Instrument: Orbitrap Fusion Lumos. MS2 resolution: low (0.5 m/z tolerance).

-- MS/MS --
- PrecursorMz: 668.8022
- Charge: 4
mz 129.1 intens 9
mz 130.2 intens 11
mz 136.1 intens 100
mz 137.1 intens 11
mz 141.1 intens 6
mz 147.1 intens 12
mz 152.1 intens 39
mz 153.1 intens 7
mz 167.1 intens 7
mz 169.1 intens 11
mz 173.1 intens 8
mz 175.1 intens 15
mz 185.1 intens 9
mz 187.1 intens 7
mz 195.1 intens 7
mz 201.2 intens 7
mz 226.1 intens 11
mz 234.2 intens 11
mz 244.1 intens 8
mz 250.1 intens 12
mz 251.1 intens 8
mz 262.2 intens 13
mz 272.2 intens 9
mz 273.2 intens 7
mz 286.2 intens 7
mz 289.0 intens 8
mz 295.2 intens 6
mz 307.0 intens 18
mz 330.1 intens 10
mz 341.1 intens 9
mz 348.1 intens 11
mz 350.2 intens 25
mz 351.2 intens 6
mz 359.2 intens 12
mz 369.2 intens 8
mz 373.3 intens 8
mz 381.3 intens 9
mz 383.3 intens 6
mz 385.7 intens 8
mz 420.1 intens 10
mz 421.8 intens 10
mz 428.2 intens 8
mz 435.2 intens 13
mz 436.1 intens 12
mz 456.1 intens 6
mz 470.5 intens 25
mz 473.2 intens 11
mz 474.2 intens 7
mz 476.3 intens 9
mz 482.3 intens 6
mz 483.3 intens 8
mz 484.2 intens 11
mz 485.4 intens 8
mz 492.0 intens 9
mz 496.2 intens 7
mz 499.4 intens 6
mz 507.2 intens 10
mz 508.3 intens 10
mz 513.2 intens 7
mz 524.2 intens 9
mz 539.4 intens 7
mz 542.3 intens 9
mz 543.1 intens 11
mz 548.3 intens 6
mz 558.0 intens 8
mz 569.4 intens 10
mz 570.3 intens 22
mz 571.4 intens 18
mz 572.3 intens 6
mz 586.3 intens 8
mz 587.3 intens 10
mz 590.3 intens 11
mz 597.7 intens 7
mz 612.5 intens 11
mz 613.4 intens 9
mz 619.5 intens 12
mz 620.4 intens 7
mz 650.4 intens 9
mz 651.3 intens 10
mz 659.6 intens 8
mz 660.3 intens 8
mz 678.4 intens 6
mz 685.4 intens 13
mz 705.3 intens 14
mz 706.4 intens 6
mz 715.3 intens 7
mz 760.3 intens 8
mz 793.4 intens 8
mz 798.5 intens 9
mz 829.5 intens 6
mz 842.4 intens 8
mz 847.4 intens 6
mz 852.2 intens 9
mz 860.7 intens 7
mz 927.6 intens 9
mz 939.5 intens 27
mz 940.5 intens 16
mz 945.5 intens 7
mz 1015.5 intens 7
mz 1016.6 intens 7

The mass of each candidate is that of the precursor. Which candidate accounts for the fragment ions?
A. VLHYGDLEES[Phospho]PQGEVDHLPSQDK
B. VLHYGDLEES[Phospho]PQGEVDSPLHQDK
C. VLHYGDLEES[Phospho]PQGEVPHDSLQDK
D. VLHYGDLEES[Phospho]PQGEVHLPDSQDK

Answer C: VLHYGDLEES[Phospho]PQGEVPHDSLQDK.

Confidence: near certain, 99%
Fragment matches: y(1)-18 (129.1), immonium Y (136.1), y(1) (147.1), a(2) (185.1), y(2)-18 (244.1), y(2) (262.2), b(3) (350.2), b(3) iso1 (351.2), y(7)^2 (421.8), y(8)^2 (470.5), b(4) (513.2), a(5) (542.3), b(5) (570.3), y(5) (590.3), b(6) (685.4), y(6) (705.3), y(6) iso1 (706.4), b(7) (798.5), y(7) (842.4), y(8) (939.5), y(8) iso1 (940.5), y(17)-98^2 (945.5)